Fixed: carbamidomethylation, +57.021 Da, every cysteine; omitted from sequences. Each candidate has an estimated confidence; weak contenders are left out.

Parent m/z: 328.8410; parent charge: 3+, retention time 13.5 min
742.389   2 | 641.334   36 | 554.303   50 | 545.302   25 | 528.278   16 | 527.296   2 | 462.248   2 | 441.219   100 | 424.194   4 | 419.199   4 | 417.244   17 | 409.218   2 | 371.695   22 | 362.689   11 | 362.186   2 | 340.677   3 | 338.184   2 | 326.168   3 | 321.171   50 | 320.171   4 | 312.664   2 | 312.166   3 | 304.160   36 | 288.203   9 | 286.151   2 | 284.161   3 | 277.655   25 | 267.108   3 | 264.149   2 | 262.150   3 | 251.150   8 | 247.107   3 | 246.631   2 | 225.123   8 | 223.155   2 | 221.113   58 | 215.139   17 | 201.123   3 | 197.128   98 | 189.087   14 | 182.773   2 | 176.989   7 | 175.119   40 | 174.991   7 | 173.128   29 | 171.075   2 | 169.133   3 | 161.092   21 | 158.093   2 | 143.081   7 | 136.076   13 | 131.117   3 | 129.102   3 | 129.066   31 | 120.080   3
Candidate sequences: {"EITSLHER": "99%"}
Mods: none | Calculated mass: 983.5036 Da | Intensity explained: 67% | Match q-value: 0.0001 | Organism: Homo sapiens | Measured neutral mass: 983.501 Da | Residues the ladder does not order: E1-I2
Explained peaks:
742.389   2 (y6) | 641.334   36 (y5) | 554.303   50 (y4) | 545.302   25 (unknown) | 528.278   16 (unknown) | 527.296   2 (unknown) | 462.248   2 (unknown) | 441.219   100 (y3) | 424.194   4 (y3-NH3) | 419.199   4 (unknown) | 417.244   17 (unknown) | 409.218   2 (unknown) | 371.695   22 (y6²⁺) | 362.689   11 (y6-H2O²⁺) | 362.186   2 (unknown) | 340.677   3 (unknown) | 338.184   2 (int(SLH)) | 326.168   3 (b3-H2O) | 321.171   50 (y5²⁺) | 320.171   4 (int(SLH-H2O)) | 312.664   2 (unknown) | 312.166   3 (y5-H2O²⁺) | 304.160   36 (y2) | 288.203   9 (unknown) | 286.151   2 (y2-H2O) | 284.161   3 (unknown) | 277.655   25 (y4²⁺) | 267.108   3 (int(HE)) | 264.149   2 (unknown) | 262.150   3 (unknown) | 251.150   8 (int(LH)) | 247.107   3 (unknown) | 246.631   2 (unknown) | 225.123   8 (b2-H2O) | 223.155   2 (int(LH-CO)) | 221.113   58 (y3²⁺) | 215.139   17 (a2) | 201.123   3 (int(SL)) | 197.128   98 (unknown) | 189.087   14 (int(TS)) | 182.773   2 (unknown) | 176.989   7 (unknown) | 175.119   40 (y1) | 174.991   7 (unknown) | 173.128   29 (int(SL-CO)) | 171.075   2 (int(TS-H2O)) | 169.133   3 (unknown) | 161.092   21 (int(TS-CO)) | 158.093   2 (y1-NH3) | 143.081   7 (unknown) | 136.076   13 (unknown) | 131.117   3 (unknown) | 129.102   3 (unknown) | 129.066   31 (unknown) | 120.080   3 (unknown)

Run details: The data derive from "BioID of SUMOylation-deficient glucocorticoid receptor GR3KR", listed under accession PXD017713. Species sampled: Homo sapiens. Sample details: strain: Flp-In 293 T-REx; material: cells; genotype: BirA*-GR3KR SUMOylation-deficient glucocorticoid receptor (K277,293,703R), tetracycline-inducible; treatment: dexamethasone; time: 6 h; extract: Strep-Tactin biotin pull-down. Digestion enzyme: trypsin. Recorded with HCD fragmentation (instrument: LTQ Orbitrap Elite).